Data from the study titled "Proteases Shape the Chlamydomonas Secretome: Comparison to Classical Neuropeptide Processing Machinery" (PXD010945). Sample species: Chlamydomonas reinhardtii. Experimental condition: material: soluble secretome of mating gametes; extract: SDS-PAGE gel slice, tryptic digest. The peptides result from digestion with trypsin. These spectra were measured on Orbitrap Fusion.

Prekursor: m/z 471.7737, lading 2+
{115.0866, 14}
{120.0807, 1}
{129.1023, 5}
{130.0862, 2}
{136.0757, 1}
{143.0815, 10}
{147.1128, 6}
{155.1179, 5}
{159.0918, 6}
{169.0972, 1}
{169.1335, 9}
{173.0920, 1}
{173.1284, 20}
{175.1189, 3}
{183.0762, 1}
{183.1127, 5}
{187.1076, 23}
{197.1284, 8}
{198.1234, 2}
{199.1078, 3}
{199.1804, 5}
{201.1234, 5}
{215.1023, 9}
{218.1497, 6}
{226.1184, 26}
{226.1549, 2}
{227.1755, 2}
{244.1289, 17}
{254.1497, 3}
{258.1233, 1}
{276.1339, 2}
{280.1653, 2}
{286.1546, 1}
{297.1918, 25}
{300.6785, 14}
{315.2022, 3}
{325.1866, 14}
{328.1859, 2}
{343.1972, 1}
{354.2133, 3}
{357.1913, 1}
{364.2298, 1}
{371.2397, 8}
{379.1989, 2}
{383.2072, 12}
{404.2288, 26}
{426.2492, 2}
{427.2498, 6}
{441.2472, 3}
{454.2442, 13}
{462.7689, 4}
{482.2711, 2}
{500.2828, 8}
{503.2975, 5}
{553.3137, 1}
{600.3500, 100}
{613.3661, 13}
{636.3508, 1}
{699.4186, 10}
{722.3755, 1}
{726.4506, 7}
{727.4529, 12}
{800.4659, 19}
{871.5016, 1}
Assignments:
y1: 147.1128
y2: 218.1497
y3: 404.2288
y4: 503.2975
y5: 600.3500
y5²⁺: 300.6785
y6: 699.4186
y7: 800.4659
y8: 871.5016
b2: 143.0815
b3: 244.1289
b4: 343.1972
y1-H2O: 129.1023
y1-NH3: 130.0862
y2-NH3: 201.1234
y8-H2O²⁺: 427.2498
b3-H2O: 226.1184
b4-H2O: 325.1866
a2: 115.0866
a4: 315.2022
precursor-H2O²⁺: 462.7689
int(VP-CO): 169.1335
int(AT): 173.0920
int(VP): 197.1284
int(WA): 258.1233
int(VW): 286.1546
int(VWA): 357.1913
int(PVW): 383.2072
int(PVWA): 454.2442
imm. W: 159.0918
Putative peptide: AATVPVWAK - 99%
Chemical formula: C45H71N11O11
Intensity explained: 65%
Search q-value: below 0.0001
Taxon: Chlamydomonas reinhardtii
Neutral mass: 941.533 Da